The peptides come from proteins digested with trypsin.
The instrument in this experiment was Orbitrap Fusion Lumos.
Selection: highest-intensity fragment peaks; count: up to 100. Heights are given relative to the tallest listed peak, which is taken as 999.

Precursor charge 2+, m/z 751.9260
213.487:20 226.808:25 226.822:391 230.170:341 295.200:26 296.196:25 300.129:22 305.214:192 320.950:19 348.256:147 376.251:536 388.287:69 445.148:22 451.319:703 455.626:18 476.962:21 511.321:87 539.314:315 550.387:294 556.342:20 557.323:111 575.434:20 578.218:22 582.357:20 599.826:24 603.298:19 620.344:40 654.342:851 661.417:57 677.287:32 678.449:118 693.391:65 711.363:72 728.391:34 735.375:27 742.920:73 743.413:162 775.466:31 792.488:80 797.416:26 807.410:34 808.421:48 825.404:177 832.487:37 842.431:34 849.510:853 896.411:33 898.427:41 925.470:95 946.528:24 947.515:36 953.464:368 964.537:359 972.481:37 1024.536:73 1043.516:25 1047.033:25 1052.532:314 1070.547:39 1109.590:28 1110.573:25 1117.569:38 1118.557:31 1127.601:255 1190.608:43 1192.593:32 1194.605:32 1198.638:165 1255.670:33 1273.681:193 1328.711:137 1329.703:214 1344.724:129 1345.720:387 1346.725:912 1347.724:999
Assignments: 451.319 is y(1)+, 550.387 is y(2)+, 678.449 is y(3)+, 792.488 is y(4)+, 849.510 is y(5)+, 964.537 is y(6)+, 1127.601 is y(7)+, 376.251 is b(1)+, 539.314 is b(2)+, 654.342 is b(3)+, 711.363 is b(4)+, 825.404 is b(5)+, 953.464 is b(6)+, 1052.532 is b(7)+, 661.417 is y(3)-NH3+, 775.466 is y(4)-NH3+, 832.487 is y(5)-NH3+, 947.515 is y(6)-NH3+, 1110.573 is y(7)-NH3+, 348.256 is a(1)+, 511.321 is a(2)+, 797.416 is a(5)+, 925.470 is a(6)+, 1024.536 is a(7)+, 742.920 is p-H2O++, 743.413 is p-NH3++, 300.129 is int GNQ, 305.214 is intact tag
Candidate sequences:
* [+304.2071]-AYN[+0.9840]GNQVK[+304.2071]: 99%
Modifications: a TMTpro tag on the N-terminus, deamidation on N3 and a TMTpro tag on K8; Elemental formula: C54[13C]14H109N13[15N]4O20; Calculated mass: 1501.8386 Da; Precursor error: -0.8 ppm; Intensity explained: 55%; Bond coverage: 7 of 7; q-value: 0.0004; Source protein: Site-specific DNA inversion stimulation factor (fis, Q6MRN6); Taxon: Bdellovibrio bacteriovorus; Order not fixed by the main ion series: none